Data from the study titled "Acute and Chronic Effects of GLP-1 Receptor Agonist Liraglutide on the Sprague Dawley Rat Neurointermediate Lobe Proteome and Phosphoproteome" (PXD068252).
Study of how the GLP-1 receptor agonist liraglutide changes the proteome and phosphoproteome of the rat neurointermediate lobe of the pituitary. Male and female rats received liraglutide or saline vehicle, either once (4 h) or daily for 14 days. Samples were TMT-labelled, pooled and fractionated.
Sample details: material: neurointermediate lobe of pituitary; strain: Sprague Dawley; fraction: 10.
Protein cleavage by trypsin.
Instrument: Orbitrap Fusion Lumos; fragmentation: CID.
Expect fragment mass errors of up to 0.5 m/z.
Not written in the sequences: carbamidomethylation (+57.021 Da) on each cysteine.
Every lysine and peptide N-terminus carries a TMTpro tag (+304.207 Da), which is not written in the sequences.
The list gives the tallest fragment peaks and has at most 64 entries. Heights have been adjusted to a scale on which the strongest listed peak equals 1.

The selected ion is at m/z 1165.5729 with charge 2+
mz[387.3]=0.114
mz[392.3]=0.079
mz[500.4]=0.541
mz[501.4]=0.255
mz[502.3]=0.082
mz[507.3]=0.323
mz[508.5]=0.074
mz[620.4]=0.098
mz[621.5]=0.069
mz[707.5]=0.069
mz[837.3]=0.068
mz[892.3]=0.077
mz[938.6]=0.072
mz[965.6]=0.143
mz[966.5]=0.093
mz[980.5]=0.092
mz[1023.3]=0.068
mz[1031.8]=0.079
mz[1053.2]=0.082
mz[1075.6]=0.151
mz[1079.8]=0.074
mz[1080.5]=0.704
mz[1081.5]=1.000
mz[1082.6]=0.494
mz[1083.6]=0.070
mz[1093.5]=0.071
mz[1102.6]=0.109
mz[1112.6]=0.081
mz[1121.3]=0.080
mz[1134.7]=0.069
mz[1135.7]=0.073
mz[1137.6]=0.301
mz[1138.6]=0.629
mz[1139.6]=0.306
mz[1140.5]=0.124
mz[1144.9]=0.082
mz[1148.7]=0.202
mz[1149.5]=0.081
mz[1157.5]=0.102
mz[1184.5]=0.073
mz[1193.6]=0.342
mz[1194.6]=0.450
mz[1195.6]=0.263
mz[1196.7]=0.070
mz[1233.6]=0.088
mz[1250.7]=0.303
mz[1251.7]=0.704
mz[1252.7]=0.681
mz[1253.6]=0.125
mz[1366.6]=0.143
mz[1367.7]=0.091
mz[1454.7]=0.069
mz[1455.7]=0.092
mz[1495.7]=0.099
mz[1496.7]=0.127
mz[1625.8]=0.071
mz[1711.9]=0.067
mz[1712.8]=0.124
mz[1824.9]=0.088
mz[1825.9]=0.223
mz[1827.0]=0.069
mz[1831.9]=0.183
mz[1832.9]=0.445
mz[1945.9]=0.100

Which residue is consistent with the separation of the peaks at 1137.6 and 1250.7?
It works out to 113.1, which fits leucine or isoleucine (L/I) (residue mass 113.1).

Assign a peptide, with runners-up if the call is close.
1. SDLSEEDLPYYVDLPDR (99%)

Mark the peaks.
{"y3": 387.3, "b1": 392.3, "y4": 500.4, "b2": 507.3, "b2 iso1": 508.5, "b3": 620.4, "b4": 707.5, "b6": 965.6, "b6 iso1": 966.5, "b7": 1080.5, "y9": 1137.6, "b8": 1193.6, "y10-NH3": 1233.6, "y10": 1250.7}

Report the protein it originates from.
DOP1 leucine zipper like protein B (Dop1b, A0ABK0LFK5), residues 1079 to 1095; it is shared, with other genes numbering 1.

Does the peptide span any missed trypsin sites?
Zero missed sites.

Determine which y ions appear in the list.
y3, y4, y9 and y10.

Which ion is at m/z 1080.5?
The identity of the m/z 1080.5 peak is b7: the first 7 residues (SDLSEED), charge 1+.